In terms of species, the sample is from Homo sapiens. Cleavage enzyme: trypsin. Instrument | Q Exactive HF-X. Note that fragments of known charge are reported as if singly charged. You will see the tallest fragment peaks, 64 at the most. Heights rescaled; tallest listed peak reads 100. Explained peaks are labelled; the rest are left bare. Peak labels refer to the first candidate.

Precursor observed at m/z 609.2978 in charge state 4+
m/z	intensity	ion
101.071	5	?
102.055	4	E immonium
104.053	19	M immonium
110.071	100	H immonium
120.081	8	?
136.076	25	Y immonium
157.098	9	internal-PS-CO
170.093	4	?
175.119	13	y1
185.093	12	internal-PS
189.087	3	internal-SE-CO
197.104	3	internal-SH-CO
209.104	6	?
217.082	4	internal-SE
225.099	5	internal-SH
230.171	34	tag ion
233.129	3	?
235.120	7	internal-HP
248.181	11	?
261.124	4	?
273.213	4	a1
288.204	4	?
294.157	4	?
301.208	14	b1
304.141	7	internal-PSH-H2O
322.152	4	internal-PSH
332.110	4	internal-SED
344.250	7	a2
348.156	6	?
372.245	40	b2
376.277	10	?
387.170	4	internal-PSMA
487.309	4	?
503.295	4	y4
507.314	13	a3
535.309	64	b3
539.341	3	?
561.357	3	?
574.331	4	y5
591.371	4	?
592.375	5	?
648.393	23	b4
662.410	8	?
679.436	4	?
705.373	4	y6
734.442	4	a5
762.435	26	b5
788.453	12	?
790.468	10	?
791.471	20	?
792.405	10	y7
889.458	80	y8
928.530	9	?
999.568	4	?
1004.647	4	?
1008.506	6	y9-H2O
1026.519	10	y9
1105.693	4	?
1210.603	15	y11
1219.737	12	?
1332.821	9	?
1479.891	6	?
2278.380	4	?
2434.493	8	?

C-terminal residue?
R, that is, arginine.

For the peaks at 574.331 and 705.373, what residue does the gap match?
Subtraction gives 131.042, which matches the residue mass of methionine (M) (131.040).

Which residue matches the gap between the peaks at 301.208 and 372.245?
The peaks are 71.037 apart, matching alanine (A) with residue mass 71.037.

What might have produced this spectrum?
(+229.16)-AAYLNMSEDPSHPSMALNTR
Assignment confidence: 0.99

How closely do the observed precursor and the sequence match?
Calculation gives m/z 609.2978, hence an error of +0.1 ppm.

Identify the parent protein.
Chromodomain-helicase-DNA-binding protein 4 (CHD4, Q14839), residues 1802 to 1821.

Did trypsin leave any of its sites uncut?
None present.